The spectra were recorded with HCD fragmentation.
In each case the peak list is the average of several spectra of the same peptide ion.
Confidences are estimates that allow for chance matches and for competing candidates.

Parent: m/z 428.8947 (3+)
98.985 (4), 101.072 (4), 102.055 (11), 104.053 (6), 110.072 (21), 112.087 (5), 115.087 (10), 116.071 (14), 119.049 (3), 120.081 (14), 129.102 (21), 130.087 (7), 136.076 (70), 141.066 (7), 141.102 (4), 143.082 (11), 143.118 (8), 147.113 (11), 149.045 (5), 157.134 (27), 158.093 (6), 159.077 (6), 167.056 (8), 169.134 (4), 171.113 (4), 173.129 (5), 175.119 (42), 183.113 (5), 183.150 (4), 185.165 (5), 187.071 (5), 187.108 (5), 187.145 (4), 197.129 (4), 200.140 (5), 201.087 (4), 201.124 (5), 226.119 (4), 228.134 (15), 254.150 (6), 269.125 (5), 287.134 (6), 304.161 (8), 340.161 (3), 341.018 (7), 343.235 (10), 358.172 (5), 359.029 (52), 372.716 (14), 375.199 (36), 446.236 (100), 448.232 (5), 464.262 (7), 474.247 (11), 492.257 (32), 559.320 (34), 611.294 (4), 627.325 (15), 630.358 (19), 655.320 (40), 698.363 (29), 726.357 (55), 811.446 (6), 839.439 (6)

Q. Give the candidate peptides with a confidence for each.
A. RFSTYAIAAER
Probability correct: 0.99
Runners-up: none

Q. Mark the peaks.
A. 102.055 [imm E], 112.087 [imm R-NH3], 115.087 [int(AA-CO)], 120.081 [imm F], 136.076 [imm Y], 143.082 [int(AA)], 158.093 [y1-NH3], 175.119 [y1], 201.087 [int(AE)], 287.134 [y2-NH3], 304.161 [y2], 358.172 [y3-NH3], 375.199 [y3], 446.236 [y4], 464.262 [a4], 474.247 [b4-H2O], 492.257 [b4], 559.320 [y5], 627.325 [a5], 630.358 [y6], 655.320 [b5], 698.363 [a6], 726.357 [b6], 811.446 [a7], 839.439 [b7]

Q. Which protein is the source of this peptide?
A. Aspartate 1-decarboxylase (panD, P0A790), residues 54 to 64.

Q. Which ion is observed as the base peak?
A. That peak, m/z 446.236, is y4: the last 4 residues (AAER), charge 1+.

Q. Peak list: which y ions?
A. y1, y2, y3, y4, y5 and y6.